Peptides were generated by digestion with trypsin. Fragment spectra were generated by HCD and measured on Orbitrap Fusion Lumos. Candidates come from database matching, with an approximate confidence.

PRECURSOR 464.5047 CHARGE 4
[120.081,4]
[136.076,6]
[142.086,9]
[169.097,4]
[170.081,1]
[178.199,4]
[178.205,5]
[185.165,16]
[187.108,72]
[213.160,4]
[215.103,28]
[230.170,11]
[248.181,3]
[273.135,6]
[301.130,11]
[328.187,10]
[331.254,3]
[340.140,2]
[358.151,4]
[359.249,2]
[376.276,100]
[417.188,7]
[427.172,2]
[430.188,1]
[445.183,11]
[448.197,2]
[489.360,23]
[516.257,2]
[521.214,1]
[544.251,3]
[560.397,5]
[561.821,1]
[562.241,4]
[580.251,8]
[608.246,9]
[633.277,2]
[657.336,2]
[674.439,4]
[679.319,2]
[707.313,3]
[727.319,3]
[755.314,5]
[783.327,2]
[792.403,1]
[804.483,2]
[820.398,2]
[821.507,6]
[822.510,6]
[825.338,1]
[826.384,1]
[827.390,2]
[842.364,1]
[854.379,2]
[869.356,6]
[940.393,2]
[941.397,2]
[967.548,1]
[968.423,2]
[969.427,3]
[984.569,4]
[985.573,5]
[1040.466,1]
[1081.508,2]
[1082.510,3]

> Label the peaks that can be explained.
[(120.081, "imm(F)"), (136.076, "imm(Y)"), (185.165, "int VL-CO"), (187.108, "a2+"), (213.160, "int VL"), (215.103, "b2+"), (230.170, "whole tag"), (273.135, "int YH-CO"), (301.130, "int YH"), (328.187, "b3+"), (358.151, "int GYH"), (359.249, "y1-NH3+"), (376.276, "y1+"), (445.183, "int SGYH"), (448.197, "int HYF"), (489.360, "y2+"), (521.214, "int GYHY"), (560.397, "y3+"), (562.241, "int HYFN"), (674.439, "y4+"), (804.483, "y5-NH3+"), (821.507, "y5+"), (822.510, "y5+ iso1"), (967.548, "y6-NH3+"), (984.569, "y6+")]

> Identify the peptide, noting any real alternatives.
DVLVSGYHYFNALK[+229.1629] - secure, 99%

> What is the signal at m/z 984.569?
The m/z 984.569 peak is y6+, meaning the last 6 residues (YFNALK), charge 1+.

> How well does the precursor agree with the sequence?
With a calculated m/z of 464.5042, the error comes to +1.0 ppm.